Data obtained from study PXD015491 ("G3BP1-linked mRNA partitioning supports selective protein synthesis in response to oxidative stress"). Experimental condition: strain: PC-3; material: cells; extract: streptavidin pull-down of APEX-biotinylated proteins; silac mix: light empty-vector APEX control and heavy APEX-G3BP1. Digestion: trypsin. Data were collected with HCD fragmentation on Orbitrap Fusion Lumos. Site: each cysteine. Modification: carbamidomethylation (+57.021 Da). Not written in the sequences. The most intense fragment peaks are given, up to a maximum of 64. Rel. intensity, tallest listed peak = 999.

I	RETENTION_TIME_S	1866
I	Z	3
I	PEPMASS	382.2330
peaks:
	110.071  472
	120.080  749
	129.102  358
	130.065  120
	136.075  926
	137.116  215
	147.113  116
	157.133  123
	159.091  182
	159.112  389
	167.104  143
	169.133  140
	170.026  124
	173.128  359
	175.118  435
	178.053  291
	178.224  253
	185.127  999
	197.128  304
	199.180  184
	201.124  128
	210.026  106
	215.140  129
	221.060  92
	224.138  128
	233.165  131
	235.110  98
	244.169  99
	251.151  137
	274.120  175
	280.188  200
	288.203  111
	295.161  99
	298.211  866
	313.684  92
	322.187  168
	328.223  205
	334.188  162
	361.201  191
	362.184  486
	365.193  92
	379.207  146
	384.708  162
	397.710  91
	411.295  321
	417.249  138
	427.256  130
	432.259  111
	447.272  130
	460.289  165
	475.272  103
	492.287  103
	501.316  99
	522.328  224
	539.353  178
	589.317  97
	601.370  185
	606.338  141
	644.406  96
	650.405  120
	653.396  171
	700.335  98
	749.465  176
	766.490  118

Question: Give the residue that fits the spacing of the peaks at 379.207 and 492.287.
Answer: Gap: 113.080 | Match: leucine or isoleucine (L/I) | Residue mass: 113.084

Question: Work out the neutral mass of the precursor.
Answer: Using (m/z − 1.00728) × 3, the mass is 1143.677 Da.

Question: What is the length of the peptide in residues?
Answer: Peptide length = 9 residues.

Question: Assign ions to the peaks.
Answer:
ion	m/z
y1 +R(+10.01)	185.127
y2 +I	298.211
y3 +L	411.295
y4 +Q	539.353
y5 +N	653.396
b3 +QLH	379.207
b4 +L	492.287
b5 +N	606.338
y4-NH3	522.328
b2-H2O	224.138
b3-H2O	361.201
b3-NH3	362.184
b5-NH3++	295.161
int HLN	365.193
imm(H)	110.071

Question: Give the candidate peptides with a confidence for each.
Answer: QLHLNQLIR(+10.01) - 99%

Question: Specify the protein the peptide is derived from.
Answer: DNA replication licensing factor MCM2 (MCM2, P49736), residues 299 to 307.

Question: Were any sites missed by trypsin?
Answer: Zero.

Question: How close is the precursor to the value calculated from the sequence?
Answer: Theoretical m/z 382.2323; mass error +1.7 ppm.

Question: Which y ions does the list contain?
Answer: y1, y2, y3, y4 and y5.